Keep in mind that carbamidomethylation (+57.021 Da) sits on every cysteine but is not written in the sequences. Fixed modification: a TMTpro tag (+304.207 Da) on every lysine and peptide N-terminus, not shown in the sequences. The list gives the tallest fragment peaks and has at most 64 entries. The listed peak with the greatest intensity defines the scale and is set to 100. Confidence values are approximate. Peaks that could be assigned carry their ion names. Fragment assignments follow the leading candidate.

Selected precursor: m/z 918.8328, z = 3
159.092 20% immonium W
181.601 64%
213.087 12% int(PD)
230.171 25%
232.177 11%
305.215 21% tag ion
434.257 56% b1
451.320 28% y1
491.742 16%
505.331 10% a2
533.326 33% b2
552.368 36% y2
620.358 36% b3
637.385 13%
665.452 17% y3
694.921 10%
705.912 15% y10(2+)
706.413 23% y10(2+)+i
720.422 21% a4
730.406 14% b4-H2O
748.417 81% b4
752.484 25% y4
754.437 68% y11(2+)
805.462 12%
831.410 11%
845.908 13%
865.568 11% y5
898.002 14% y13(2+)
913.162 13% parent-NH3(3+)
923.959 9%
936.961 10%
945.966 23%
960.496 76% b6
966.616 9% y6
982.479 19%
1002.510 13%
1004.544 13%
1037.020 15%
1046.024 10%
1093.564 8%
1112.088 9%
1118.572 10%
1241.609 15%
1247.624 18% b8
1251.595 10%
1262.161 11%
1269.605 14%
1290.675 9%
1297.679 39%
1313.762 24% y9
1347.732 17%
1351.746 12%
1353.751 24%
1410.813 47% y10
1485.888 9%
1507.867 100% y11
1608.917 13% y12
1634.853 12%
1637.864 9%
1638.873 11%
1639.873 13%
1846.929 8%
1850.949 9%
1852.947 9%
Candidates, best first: {"EVSQPDWTPPPEVTLSLTK, carrying a sodium ion in place of a proton (+21.982 Da) at an undetermined site": 0.90}
Species: Mus musculus

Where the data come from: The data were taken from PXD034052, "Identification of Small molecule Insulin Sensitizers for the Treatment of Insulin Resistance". In terms of species, the sample is from Mus musculus. The sample: multiplex: pooled TMTpro-16plex channels of mixed experimental conditions. The proteins had been digested by trypsin. Setup: Orbitrap Eclipse, HCD.